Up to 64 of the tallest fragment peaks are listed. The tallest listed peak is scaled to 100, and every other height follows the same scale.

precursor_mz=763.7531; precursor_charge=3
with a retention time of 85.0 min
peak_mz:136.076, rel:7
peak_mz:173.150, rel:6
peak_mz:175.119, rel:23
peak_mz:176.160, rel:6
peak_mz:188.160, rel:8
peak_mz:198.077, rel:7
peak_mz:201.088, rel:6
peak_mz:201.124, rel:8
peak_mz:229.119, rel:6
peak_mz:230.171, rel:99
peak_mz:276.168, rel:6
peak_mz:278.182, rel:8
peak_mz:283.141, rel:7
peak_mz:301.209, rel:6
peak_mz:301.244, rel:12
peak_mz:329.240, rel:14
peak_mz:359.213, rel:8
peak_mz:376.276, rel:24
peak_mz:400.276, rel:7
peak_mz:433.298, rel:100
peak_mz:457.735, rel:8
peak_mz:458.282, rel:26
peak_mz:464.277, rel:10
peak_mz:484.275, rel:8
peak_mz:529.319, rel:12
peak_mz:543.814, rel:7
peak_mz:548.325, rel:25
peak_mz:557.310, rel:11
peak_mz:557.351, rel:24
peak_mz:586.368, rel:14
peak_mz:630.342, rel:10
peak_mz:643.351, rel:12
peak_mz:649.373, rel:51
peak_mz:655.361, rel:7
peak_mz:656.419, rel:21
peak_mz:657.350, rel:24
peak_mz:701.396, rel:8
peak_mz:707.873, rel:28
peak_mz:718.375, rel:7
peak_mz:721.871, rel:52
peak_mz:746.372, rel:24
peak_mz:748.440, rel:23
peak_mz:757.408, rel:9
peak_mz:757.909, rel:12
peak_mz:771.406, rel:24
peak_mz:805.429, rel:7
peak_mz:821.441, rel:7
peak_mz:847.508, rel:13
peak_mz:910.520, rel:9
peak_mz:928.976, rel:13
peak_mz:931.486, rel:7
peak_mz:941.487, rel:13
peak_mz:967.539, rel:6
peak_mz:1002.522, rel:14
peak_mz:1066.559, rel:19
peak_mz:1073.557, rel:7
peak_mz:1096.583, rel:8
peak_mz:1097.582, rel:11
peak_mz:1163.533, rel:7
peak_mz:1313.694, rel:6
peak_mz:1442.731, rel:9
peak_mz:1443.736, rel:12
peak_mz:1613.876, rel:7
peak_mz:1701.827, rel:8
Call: [+229.1629]-VEVVRDGEAEEVVTN[+0.9840]GK[+229.1629]
Posterior probability: 0.99
Modifications: a TMT 6/10/11-plex tag on the N-terminus, deamidation on N15 and a TMT 6/10/11-plex tag on K17
Share of listed intensity explained: 65%
Bonds covered: 13 of 16
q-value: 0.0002
Precursor neutral mass: 2288.237 Da
Stretches of unproven order: R5-D6, G7-E8, A9-E10
Ion assignments: 433.298 = y2 | 230.171 = tag ion | 721.871 = b11(2+) | 649.373 = y4 | 458.282 = b2 | 548.325 = y3 | 771.406 = b12(2+) | 376.276 = y1 | 657.350 = b10(2+) | 557.351 = b3 | 748.440 = y5 | 656.419 = b4 | 329.240 = b1 | 847.508 = y6 | 928.976 = b15(2+) | 1443.736 = b11 iso1 | 301.244 = a1 | 557.310 = b8(2+) | 1097.582 = b8-17 iso1 | 464.277 = b6(2+) | 1442.731 = b11 | 910.520 = b6-17 | 1096.583 = b8-17 | 201.124 = internal VT | 484.275 = b7-17(2+) | 229.119 = internal EV | 201.088 = internal EA | 1313.694 = b10 | 967.539 = b7-17

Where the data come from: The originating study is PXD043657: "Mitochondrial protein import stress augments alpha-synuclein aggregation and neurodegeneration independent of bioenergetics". Sample: Mus musculus. Recorded for this sample: material: spinal cord, Triton X-100 insoluble fraction; extract: 0.5% Triton X-100 insoluble fraction. For digestion, trypsin was used. The measurements were made on Orbitrap Fusion Lumos.